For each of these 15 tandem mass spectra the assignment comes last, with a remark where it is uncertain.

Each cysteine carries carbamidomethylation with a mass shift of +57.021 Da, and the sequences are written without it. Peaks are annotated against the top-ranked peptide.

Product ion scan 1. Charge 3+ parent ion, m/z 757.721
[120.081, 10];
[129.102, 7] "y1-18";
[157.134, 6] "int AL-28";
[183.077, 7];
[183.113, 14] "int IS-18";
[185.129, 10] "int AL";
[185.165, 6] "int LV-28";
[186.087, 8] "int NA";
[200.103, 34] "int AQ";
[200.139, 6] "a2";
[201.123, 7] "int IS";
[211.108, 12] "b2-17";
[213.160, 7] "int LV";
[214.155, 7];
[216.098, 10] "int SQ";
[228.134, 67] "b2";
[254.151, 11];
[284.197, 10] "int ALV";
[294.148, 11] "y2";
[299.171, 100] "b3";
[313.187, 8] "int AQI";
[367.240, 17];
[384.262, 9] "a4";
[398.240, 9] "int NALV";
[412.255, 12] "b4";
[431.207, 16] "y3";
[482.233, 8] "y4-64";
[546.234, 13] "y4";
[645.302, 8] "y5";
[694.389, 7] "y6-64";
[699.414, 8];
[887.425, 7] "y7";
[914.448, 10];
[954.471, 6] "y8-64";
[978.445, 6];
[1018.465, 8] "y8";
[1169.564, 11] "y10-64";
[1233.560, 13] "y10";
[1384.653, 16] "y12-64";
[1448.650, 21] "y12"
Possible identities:
1. LNALVAQISQSQMELVDHM(+15.99)K [99%]

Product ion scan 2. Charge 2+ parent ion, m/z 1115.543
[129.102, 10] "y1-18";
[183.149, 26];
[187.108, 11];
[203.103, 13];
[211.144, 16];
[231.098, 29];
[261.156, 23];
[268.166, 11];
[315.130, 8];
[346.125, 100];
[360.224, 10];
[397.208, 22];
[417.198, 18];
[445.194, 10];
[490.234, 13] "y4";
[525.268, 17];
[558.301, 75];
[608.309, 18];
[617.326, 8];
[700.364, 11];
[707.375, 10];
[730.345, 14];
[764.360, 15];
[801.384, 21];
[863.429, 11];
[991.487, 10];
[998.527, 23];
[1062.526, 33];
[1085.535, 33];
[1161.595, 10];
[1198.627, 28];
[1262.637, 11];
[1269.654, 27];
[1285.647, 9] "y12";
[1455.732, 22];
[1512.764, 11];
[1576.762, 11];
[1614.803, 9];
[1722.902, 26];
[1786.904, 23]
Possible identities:
1. DTVYEVHTPSLPSNLSPMDK [55%]
2. LSNPEISEFYGHDGPLNVNK [15%]
3. none of these [30%]

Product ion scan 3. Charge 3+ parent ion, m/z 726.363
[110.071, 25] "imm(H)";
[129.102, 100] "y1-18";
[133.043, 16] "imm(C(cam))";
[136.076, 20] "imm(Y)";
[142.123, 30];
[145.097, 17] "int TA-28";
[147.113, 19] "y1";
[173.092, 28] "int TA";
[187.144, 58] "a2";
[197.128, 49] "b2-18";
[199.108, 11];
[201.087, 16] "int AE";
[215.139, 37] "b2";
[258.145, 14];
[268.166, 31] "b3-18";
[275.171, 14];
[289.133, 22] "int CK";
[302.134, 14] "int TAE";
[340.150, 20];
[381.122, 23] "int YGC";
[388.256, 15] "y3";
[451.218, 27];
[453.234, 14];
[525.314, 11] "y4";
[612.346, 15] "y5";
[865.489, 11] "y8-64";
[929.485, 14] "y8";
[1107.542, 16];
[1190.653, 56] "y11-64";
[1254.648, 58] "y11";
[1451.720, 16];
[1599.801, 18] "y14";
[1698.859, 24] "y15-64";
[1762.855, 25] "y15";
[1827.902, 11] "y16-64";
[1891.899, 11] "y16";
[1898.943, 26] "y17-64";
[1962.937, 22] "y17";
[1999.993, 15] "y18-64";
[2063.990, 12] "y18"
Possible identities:
1. ITAEYGCKPVEGM(+15.99)LSHQLK [95%]

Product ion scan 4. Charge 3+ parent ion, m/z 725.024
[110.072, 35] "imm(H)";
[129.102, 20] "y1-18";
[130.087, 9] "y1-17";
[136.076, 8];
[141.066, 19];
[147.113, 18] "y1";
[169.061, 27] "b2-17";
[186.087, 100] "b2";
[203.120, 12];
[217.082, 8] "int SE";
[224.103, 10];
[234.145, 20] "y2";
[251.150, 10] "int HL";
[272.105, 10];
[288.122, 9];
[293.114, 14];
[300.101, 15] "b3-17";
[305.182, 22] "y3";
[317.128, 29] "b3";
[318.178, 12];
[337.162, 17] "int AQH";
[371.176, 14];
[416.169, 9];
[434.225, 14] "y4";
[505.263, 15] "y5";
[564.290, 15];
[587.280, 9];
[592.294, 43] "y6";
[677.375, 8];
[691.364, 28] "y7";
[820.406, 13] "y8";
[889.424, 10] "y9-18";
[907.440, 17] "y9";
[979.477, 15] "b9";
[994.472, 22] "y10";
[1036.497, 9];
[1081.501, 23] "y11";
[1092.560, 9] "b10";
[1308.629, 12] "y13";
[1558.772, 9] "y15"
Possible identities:
1. ANMVAQHLNLSSSEVSAEASK [99%]

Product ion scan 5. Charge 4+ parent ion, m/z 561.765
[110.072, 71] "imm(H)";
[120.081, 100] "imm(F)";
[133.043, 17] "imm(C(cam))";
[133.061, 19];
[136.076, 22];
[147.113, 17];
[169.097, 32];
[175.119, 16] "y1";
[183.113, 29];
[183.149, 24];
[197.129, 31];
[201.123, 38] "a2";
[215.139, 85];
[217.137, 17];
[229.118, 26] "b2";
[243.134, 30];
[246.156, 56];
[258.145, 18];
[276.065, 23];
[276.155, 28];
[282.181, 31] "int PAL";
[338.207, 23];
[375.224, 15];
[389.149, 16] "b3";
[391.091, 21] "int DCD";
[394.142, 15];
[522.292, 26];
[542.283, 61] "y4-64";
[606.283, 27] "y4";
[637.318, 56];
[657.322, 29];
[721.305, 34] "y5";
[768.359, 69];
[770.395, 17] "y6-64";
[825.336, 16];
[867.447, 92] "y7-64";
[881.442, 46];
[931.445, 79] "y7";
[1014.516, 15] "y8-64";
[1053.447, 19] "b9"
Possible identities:
1. LDCDLMHPALFPIDHM(+15.99)FR [90%]

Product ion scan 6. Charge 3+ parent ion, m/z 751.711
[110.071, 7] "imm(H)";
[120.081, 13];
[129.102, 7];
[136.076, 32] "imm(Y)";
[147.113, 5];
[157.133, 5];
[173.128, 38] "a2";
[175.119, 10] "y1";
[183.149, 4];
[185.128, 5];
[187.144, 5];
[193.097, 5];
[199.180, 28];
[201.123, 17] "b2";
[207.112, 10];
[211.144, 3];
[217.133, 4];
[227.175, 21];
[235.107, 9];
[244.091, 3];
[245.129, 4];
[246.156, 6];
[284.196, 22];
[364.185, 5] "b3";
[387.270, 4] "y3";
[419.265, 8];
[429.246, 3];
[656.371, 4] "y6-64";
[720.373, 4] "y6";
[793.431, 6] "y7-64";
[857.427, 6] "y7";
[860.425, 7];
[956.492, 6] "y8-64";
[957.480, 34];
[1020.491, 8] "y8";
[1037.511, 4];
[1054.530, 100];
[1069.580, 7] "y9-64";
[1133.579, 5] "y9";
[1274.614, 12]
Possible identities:
1. TVYALDQSEIIYHAM(+15.99)DIVR [90%]

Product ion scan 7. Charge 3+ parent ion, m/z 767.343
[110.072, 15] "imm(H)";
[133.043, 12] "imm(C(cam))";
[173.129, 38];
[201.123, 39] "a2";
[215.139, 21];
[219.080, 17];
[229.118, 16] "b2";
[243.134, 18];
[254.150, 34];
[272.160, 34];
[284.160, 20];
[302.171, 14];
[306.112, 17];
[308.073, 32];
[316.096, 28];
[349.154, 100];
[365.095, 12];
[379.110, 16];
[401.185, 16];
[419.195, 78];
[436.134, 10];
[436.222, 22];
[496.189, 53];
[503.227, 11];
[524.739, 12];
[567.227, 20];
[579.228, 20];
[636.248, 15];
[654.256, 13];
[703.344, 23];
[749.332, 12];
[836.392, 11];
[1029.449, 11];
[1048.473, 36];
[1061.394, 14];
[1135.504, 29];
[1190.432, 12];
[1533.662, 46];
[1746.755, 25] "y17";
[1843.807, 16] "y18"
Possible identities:
1. LDMPPPPSPASSTCSDTSTSHK [60%]
2. none of these [40%]

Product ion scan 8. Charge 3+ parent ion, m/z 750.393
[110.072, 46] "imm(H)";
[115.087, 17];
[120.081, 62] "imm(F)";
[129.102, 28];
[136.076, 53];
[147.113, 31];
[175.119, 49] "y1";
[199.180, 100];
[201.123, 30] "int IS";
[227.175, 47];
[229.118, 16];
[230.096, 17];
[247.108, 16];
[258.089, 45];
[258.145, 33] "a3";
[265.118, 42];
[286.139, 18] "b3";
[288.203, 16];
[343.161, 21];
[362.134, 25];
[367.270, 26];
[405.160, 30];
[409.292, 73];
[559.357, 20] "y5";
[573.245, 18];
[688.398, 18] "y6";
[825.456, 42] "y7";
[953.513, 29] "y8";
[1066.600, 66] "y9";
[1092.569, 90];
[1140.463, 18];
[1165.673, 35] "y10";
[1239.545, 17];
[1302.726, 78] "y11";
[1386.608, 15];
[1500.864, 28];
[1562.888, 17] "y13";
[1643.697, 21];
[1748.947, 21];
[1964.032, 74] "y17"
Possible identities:
1. DGISEGQFLHVLQHELTAVR [98%]

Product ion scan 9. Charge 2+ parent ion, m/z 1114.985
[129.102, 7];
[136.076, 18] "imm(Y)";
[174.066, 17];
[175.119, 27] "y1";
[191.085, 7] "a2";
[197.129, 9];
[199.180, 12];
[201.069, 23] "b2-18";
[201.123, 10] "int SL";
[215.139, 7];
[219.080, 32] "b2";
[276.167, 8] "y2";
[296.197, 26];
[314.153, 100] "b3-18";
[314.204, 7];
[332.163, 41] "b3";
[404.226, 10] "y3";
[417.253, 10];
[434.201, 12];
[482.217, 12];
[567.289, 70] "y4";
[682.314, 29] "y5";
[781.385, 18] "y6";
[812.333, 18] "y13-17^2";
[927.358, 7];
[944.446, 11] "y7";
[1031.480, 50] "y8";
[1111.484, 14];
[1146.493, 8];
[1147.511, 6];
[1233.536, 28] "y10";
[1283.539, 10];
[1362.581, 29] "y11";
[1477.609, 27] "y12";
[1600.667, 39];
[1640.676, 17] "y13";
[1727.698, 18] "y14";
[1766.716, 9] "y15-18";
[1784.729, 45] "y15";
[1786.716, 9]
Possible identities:
1. MSLIGSYDESDSYVDYQTR [99%]

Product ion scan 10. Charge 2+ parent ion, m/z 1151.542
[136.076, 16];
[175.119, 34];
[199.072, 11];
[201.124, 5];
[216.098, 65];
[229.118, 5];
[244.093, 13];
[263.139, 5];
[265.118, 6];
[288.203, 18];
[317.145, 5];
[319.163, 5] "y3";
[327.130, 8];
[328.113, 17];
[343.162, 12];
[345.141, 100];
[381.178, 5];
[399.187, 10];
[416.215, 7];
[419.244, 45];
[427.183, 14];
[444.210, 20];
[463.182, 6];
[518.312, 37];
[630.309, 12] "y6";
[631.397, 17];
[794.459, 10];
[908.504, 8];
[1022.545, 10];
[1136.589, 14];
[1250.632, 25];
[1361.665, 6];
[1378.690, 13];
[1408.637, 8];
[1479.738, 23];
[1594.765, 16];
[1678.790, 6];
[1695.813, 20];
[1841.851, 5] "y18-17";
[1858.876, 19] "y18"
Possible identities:
1. QMIALACAVGNTVNNDPDVGDK [60%]
2. none of these [40%]

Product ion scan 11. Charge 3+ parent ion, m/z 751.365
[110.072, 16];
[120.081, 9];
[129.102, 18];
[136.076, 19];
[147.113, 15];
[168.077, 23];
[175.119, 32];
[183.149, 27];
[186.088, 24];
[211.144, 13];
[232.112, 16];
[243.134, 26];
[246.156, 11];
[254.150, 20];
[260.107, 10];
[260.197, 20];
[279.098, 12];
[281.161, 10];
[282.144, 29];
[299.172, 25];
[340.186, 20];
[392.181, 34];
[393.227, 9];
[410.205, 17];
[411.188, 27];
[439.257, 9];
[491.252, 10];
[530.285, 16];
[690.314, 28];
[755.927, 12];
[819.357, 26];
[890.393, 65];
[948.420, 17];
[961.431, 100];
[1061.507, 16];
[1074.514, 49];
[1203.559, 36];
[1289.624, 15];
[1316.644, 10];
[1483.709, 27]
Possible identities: unidentified

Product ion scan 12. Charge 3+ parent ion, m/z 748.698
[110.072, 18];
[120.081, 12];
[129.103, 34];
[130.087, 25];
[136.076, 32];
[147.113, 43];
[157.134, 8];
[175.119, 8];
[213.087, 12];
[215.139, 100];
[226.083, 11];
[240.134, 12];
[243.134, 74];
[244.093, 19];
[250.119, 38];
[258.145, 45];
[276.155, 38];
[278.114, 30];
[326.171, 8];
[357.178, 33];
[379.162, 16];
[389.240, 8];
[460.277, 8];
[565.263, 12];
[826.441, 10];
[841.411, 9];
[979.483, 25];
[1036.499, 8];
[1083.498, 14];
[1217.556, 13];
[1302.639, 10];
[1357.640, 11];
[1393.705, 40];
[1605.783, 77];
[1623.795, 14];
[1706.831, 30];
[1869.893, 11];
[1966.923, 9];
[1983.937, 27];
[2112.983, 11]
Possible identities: unassigned

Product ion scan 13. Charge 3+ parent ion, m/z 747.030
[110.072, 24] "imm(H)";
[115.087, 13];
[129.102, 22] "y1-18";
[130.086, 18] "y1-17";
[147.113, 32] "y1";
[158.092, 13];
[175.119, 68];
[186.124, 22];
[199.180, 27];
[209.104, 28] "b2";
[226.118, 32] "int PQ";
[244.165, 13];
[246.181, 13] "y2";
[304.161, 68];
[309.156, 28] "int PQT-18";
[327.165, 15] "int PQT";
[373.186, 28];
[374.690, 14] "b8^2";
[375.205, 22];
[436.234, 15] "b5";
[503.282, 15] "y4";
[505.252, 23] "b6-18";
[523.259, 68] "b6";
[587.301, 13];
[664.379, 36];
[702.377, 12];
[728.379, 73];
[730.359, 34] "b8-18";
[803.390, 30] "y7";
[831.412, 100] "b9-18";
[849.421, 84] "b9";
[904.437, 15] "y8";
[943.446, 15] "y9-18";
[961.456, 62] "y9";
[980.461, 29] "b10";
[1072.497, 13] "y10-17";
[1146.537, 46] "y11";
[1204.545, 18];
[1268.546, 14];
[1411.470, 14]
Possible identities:
1. HAVGASPQTMLGQGTGNEEQVK [90%]

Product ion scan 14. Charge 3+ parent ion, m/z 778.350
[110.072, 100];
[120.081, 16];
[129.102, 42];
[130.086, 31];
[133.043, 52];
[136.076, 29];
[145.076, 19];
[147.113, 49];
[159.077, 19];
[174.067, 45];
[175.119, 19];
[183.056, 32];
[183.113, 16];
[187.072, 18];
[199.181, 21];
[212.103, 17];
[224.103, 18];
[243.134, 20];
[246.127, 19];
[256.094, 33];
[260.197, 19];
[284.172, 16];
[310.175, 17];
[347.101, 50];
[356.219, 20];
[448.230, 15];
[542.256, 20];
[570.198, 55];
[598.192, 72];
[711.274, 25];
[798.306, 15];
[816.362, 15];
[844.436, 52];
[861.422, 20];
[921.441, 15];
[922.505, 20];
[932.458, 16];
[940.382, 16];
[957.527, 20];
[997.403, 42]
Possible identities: no confident match

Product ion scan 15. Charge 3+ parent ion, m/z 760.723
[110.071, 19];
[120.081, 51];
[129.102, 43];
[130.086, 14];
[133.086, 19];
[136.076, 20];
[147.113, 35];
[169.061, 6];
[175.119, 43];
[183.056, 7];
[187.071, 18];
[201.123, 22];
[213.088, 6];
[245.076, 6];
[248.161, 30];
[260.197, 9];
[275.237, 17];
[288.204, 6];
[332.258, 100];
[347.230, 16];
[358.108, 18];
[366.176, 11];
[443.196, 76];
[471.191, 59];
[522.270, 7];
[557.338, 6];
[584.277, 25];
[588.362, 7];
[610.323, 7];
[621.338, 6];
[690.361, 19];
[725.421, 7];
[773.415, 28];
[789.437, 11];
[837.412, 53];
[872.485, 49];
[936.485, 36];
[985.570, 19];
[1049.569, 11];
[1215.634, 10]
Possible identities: no reliable match

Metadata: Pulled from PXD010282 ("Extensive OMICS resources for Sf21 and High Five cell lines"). Species in the dataset: Spodoptera frugiperda and Trichoplusia ni. Enzyme: trypsin. Note that fragments of known charge are reported as if singly charged.